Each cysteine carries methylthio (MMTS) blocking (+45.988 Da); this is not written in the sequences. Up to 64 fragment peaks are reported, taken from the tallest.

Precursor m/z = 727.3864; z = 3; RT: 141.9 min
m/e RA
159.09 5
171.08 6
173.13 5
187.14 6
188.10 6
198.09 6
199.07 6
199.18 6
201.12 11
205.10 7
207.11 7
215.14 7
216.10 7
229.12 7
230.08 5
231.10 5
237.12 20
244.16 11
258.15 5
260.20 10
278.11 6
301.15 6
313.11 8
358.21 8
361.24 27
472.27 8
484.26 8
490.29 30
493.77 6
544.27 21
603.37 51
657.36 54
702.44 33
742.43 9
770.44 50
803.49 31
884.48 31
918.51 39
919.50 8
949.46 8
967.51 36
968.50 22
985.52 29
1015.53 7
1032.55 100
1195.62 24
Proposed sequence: KGDVGSLLNTYNDTVIETLK (very high, 99%)
Precursor mass error: +0.1 ppm
Matched intensity: 85%
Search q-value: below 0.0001
Protein match: Peroxisomal targeting signal receptor (PEX5, P35056)
Organism: Saccharomyces cerevisiae
Precursor neutral mass: 2179.137 Da
Order not fixed by the main ion series: K1-D3, V4-S6, L19-K20
Peak labels: y2 +LK 260.20, y3 +T 361.24, y4 +E 490.29, y5 +I 603.37, y6 +V 702.44, y7 +T 803.49, y8 +D 918.51, y9 +N 1032.55, y10 +Y 1195.62, b3 +KGD 301.15, b6 +VGS 544.27, b7 +L 657.36, b8 +L 770.44, b9 +N 884.48, b10 +T 985.52, y4-H2O 472.27, y9-NH3 1015.53, b10-H2O 967.51, b10-NH3 968.50, b10-H2O²⁺ 484.26, internal SL-CO 173.13, internal TL-CO 187.14, internal NT-CO 188.10, internal NT-H2O 198.09, internal SL 201.12, internal TL 215.14, internal NT 216.10, internal ND 230.08, internal ET 231.10, internal GSL 258.15, internal YN 278.11

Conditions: Source species: Saccharomyces cerevisiae. Experimental condition: material: whole cell lysate, affinity pulldown eluate; medium: YPD; time: mid-exponential phase. Protein cleavage by trypsin. Tandem mass spectra were obtained on Q Exactive.